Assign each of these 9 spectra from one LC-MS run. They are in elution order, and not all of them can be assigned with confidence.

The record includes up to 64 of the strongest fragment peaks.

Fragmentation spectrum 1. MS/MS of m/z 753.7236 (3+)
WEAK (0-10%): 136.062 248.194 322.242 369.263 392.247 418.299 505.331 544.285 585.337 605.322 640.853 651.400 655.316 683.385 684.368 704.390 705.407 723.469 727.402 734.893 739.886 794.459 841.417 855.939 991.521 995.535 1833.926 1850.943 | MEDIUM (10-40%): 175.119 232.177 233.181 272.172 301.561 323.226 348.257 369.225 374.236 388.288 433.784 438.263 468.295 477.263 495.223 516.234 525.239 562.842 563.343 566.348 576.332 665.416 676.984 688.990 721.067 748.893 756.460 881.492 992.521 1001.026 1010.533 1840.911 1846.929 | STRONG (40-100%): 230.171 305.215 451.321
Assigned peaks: 451.321 [y1 +K(+304.21)]; 566.348 [y2 +D]; 665.416 [y3 +V]; 794.459 [y4 +E]; 881.492 [y5 +S]; 1010.533 [y6 +E]; 369.263 [b1++ +(+304.21)-K(+304.21)]; 433.784 [b2++ +E]; 992.521 [y6-H2O]; 468.295 [b3-H3PO4++]; 576.332 [b5-H3PO4++]; 640.853 [b6-H3PO4++]; 684.368 [b7-H3PO4++]; 748.893 [b8-H3PO4++]; 855.939 [b10-H3PO4++]; 721.067 [precursor-H3PO4+++]; 305.215 [whole tag]
Call: (+304.21)-K(+304.21)ES(+79.97)TDESEVDK(+304.21), 98%
Chemical formula: C74[13C]21H159N16[15N]6O37P
Mass error: -0.5 ppm
Explained intensity: 37%
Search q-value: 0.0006
Protein: Leucine-rich repeat-containing protein 7 (Lrrc7, Q80TE7)
Species: Mus musculus
Order taken from the database: S3-D5

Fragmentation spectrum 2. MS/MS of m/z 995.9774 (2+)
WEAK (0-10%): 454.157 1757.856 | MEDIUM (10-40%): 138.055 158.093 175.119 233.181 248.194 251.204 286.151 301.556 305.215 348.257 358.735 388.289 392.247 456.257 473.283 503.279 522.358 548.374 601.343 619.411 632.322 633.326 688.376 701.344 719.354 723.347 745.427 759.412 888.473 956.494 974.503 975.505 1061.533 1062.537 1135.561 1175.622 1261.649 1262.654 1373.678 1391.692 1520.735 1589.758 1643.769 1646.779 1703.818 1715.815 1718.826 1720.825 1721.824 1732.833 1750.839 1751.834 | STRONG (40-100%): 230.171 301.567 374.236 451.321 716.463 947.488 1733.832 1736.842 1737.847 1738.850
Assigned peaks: 175.119 [y1 +R]; 473.283 [y4 +GLQ]; 601.343 [y6 +GA]; 688.376 [y7 +S]; 759.412 [y8 +A]; 974.503 [y10 +SQ]; 1061.533 [y11 +S]; 1261.649 [y13 +SL]; 158.093 [y1-NH3]; 286.151 [y2-NH3]; 456.257 [y4-NH3]; 956.494 [y10-H2O]; 1373.678 [y14-NH3]; 503.279 [b2-H3PO4]; 632.322 [b3-H3PO4]; 719.354 [b4-H3PO4]; 305.215 [whole tag]; 975.505 [y10 13C]; 1062.537 [y11 13C]
Call: (+304.21)-S(+79.97)EESLSSQASGAGLQR, 98%
Chemical formula: C71[13C]7H133N22[15N]2O34P
Mass error: +3.7 ppm
Explained intensity: 25%
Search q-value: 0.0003
Protein: Rho GTPase-activating protein 33 (Arhgap33, Q80YF9)
Species: Mus musculus
Order taken from the database: S1-E3, S4-L5, S7-Q8, G11-A12, G13-Q15

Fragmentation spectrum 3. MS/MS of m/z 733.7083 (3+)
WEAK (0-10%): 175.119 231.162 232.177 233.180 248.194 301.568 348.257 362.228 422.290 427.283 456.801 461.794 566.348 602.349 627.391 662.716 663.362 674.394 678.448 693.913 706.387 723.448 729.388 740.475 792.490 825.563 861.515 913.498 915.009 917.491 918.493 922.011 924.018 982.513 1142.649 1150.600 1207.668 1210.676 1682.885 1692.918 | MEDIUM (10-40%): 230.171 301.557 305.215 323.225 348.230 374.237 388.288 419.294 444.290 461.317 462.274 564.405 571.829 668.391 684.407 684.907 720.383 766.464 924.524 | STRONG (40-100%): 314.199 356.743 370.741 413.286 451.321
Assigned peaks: 451.321 [y1 +K(+304.21)]; 564.405 [y2 +L]; 678.448 [y3 +N]; 792.490 [y4 +N]; 461.317 [b1 +(+304.21)-R]; 231.162 [b1++]; 861.515 [y5-H3PO4]; 1150.600 [y8-H3PO4]; 627.391 [b3-H3PO4]; 314.199 [b3-H3PO4++]; 740.475 [b4-H3PO4]; 370.741 [b4-H3PO4++]; 427.283 [b5-H3PO4++]; 1142.649 [b8-H3PO4]; 571.829 [b8-H3PO4++]; 305.215 [whole tag]
Call: (+304.21)-RPS(+79.97)LISSDS(+79.97)NNLK(+304.21), 99%
Chemical formula: C75[13C]14H155N21[15N]4O34P2
Mass error: +1.6 ppm
Explained intensity: 40%
Protein: Transmembrane protein 25 (Tmem25, Q9DCF1)
Species: Mus musculus
Order taken from the database: P2-S9

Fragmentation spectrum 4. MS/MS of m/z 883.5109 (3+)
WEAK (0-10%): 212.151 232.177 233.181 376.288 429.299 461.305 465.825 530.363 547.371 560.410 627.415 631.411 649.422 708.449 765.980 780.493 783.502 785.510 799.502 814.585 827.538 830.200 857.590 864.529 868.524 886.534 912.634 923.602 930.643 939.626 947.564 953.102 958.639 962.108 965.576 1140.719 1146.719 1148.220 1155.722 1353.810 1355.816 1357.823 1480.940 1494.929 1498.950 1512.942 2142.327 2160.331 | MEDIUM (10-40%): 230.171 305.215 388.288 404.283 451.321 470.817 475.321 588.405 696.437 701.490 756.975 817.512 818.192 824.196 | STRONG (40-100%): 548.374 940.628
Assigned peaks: 451.321 [y1 +K(+304.21)]; 548.374 [y2 +P]; 649.422 [y3 +T]; 817.512 [y5 +PA]; 404.283 [b1 +(+304.21)-V]; 475.321 [b2 +A]; 588.405 [b3 +I]; 701.490 [b4 +I]; 857.590 [b5 +R]; 429.299 [b5++]; 530.363 [y2-H2O]; 631.411 [y3-H2O]; 799.502 [y5-H2O]; 886.534 [y6-H3PO4]; 708.449 [y8-H3PO4++]; 1512.942 [y9-H3PO4]; 756.975 [y9-H3PO4++]; 940.628 [b6-H3PO4]; 470.817 [b6-H3PO4++]; 376.288 [a1]; 560.410 [a3]; 627.415 [int. PPK(+304.21)]; 305.215 [whole tag]
Call: (+304.21)-VAIIRT(+79.97)PPK(+304.21)S(+79.97)PATPK(+304.21), 90%; else (+304.21)-VAIIRT(+79.97)PPK(+304.21)SPAT(+79.97)PK(+304.21), 5%
The peaks do not settle the modification site.
Chemical formula: C96[13C]21H203N23[15N]6O34P2
Mass error: +2.2 ppm
Explained intensity: 65%
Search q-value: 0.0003
Protein: Microtubule-associated protein 2 (Map2, P20357)
Species: Mus musculus
Order taken from the database: T6-S10, P11-A12

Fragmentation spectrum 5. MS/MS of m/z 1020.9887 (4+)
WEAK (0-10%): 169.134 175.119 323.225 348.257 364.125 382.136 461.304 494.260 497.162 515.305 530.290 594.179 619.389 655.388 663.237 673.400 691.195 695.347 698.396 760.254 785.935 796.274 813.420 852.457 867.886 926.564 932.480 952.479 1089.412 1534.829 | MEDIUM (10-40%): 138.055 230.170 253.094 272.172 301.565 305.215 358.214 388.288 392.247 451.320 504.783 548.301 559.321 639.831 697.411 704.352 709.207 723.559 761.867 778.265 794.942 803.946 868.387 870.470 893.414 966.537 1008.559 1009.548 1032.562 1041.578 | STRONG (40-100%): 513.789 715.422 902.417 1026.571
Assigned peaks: 175.119 [y1 +R]; 272.172 [y2 +P]; 515.305 [y4 +SR]; 715.422 [y6 +SI]; 358.214 [y6++]; 1026.571 [y9 +PVD]; 513.789 [y9++]; 639.831 [y11++ +HD]; 704.352 [y12++ +E]; 761.867 [y13++ +D]; 392.247 [b1 +(+304.21)-S]; 697.411 [y6-H2O]; 698.396 [y6-NH3]; 813.420 [y7-NH3]; 1008.559 [y9-H2O]; 1009.548 [y9-NH3]; 504.783 [y9-H2O++]; 695.347 [y12-H2O++]; 902.417 [y16-H3PO4++]; 548.301 [b3-H3PO4]; 794.942 [b9-H3PO4++]; 253.094 [int. HD]; 364.125 [int. DEH-H2O]; 382.136 [int. DEH]; 494.260 [int. PLAPD]; 497.162 [int. DDEH]; 619.389 [int. WK(+304.21)]; 1041.578 [int. PTSHWK(+304.21)]; 305.215 [whole tag]
Call: (+304.21)-SSS(+79.97)PTSHWK(+304.21)PLAPDPS(+79.97)DDEHDPVDSISRPR, 65%; else (+304.21)-SS(+79.97)SPTSHWK(+304.21)PLAPDPS(+79.97)DDEHDPVDSISRPR, 15%
The peaks do not settle the modification site.

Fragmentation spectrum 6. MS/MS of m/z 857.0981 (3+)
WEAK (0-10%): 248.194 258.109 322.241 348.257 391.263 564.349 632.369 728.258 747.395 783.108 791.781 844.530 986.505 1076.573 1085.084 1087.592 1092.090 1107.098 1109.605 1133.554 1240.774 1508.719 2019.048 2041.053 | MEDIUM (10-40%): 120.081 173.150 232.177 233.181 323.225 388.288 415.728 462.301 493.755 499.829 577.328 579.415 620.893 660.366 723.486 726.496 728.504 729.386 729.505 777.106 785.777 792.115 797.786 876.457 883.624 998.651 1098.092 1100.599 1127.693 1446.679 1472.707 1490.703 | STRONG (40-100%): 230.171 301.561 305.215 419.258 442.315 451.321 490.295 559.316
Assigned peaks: 451.321 [y1 +K(+304.21)]; 883.624 [y2 +K(+304.21)]; 442.315 [y2++]; 998.651 [y3 +D]; 499.829 [y3++]; 1127.693 [y4 +E]; 564.349 [y4++]; 1240.774 [y5 +L]; 620.893 [y5++]; 419.258 [b1 +(+304.21)-N]; 490.295 [b2 +A]; 577.328 [b3 +S]; 559.316 [b3-H2O]; 660.366 [b4-H3PO4]; 391.263 [a1]; 462.301 [a2]; 258.109 [int. QE]; 120.081 [imm. F]; 305.215 [whole tag]
Call: (+304.21)-NAST(+79.97)S(+79.97)FQELEDK(+304.21)K(+304.21), 90%; else (+304.21)-NAS(+79.97)TS(+79.97)FQELEDK(+304.21)K(+304.21), 10%
The peaks do not settle the modification site.
Chemical formula: C87[13C]21H178N20[15N]6O40P2
Mass error: +1.1 ppm
Explained intensity: 46%
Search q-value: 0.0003
Protein: DnaJ homolog subfamily C member 2 (Dnajc2, P54103)
Species: Mus musculus
Order taken from the database: T4-E8

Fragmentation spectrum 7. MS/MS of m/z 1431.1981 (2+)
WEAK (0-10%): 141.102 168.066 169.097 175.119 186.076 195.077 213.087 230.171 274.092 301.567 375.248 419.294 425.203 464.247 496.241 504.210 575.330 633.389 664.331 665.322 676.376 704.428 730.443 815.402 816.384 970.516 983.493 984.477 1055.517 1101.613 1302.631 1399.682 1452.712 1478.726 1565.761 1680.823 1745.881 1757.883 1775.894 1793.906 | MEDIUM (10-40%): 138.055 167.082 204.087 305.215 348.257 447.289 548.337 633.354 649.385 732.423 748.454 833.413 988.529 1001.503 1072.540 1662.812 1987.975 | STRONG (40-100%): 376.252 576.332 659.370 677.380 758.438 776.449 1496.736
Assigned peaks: 175.119 [y1 +R]; 464.247 [y4 +TST]; 665.322 [y6 +SN]; 833.413 [y8 +PA]; 1001.503 [y10 +PA]; 1072.540 [y11 +A]; 1302.631 [y13 +TE]; 1399.682 [y14 +P]; 1496.736 [y15 +P]; 376.252 [b1 +(+304.21)-A]; 447.289 [b2 +A]; 576.332 [b3 +E]; 677.380 [b4 +T]; 776.449 [b5 +V]; 988.529 [b7 +PD]; 1101.613 [b8 +L]; 815.402 [y8-H2O]; 816.384 [y8-NH3]; 983.493 [y10-H2O]; 984.477 [y10-NH3]; 1055.517 [y11-NH3]; 1478.726 [y15-H2O]; 1565.761 [y16-H3PO4]; 1662.812 [y17-H3PO4]; 1775.894 [y18-H3PO4]; 1987.975 [y20-H3PO4]; 659.370 [b4-H2O]; 758.438 [b5-H2O]; 970.516 [b7-H2O]; 348.257 [a1]; 419.294 [a2]; 548.337 [a3]; 649.385 [a4]; 748.454 [a5]; 141.102 [int. AP-CO]; 169.097 [int. AP]; 213.087 [int. PD]; 425.203 [int. PPTE]; 496.241 [int. PPTEA]; 305.215 [whole tag]
Call: (+304.21)-AAETVPDLPS(+79.97)PPTEAPAPASNTSTR, 99%
Chemical formula: C113[13C]7H195N30[15N]2O46P
Mass error: +0.0 ppm
Explained intensity: 83%
Protein: TOM1-like protein 2 (Tom1l2, Q5SRX1)
Species: Mus musculus
Order taken from the database: P6-D7, P9-S10, T13-E14, P16-A17, P18-A19, S20-N21, T22-T24

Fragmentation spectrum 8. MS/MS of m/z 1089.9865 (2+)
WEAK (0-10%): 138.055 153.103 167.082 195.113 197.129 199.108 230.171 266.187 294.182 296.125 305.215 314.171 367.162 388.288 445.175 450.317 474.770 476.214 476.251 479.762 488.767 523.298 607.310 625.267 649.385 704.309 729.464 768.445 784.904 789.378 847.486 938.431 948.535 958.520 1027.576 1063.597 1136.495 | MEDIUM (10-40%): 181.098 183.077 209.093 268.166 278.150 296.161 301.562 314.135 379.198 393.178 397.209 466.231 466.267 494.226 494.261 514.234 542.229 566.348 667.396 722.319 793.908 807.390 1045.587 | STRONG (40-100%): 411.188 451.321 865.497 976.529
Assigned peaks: 451.321 [y1 +K(+304.21)]; 566.348 [y2 +D]; 667.396 [y3 +T]; 768.445 [y4 +T]; 865.497 [y5 +P]; 314.171 [b3 +(+42.01)-SAL]; 649.385 [y3-H2O]; 847.486 [y5-H2O]; 948.535 [y6-H3PO4]; 1045.587 [y7-H3PO4]; 793.908 [y12-H3PO4++]; 183.077 [b2-H2O]; 296.161 [b3-H2O]; 397.209 [b4-H3PO4]; 494.261 [b5-H3PO4]; 807.390 [b8-H3PO4]; 938.431 [b9-H3PO4]; 296.125 [int. PTD-H2O]; 314.135 [int. PTD]; 411.188 [int. PPTD]; 445.175 [int. PTDM]; 542.229 [int. PPTDM]; 305.215 [whole tag]
Call: (+42.01)-SALT(+79.97)PPTDMPT(+79.97)PTTDK(+304.21), 85%; else (+42.01)-S(+79.97)ALTPPTDMPT(+79.97)PTTDK(+304.21), 10%
The peaks do not settle the modification site.
Chemical formula: C81[13C]7H146N18[15N]2O37P2S
Mass error: +2.5 ppm
Explained intensity: 55%
Order taken from the database: S1-L3, T4-T11

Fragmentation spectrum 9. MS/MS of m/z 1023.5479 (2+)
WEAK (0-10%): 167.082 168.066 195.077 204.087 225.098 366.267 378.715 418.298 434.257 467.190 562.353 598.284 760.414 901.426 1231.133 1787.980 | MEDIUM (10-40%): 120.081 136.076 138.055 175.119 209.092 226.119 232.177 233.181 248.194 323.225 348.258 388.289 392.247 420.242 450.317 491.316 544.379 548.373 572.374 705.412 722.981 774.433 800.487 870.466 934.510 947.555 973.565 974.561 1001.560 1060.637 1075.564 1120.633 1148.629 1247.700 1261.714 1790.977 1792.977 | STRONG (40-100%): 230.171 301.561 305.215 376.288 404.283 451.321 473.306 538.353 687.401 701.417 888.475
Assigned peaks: 451.321 [y1 +K(+304.21)]; 538.353 [y2 +S]; 701.417 [y3 +Y]; 800.487 [y4 +V]; 947.555 [y5 +F]; 1060.637 [y6 +L]; 1261.714 [y8 +SN]; 404.283 [b1 +(+304.21)-V]; 473.306 [b2-H3PO4]; 572.374 [b3-H3PO4]; 687.401 [b4-H3PO4]; 774.433 [b5-H3PO4]; 888.475 [b6-H3PO4]; 1001.560 [b7-H3PO4]; 1148.629 [b8-H3PO4]; 1247.700 [b9-H3PO4]; 376.288 [a1]; 974.561 [precursor-H3PO4++]; 120.081 [imm. F]; 136.076 [imm. Y]; 305.215 [whole tag]
Call: (+304.21)-VS(+79.97)VDSNLFVYSK(+304.21), 85%; else (+304.21)-VSVDS(+79.97)NLFVYSK(+304.21), 10%
The peaks do not settle the modification site.
Chemical formula: C78[13C]14H147N16[15N]4O29P
Mass error: +4.0 ppm
Explained intensity: 55%
Protein: DmX-like protein 2 (Dmxl2, Q8BPN8)
Species: Mus musculus
Order taken from the database: S2-D4, S5-N6

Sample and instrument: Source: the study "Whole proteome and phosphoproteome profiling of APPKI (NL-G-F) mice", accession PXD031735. The sample material stems from Mus musculus. Sample details: material: brain. Enzymatic digestion was performed using trypsin. Tandem mass spectra were obtained on Q Exactive HF by means of HCD fragmentation.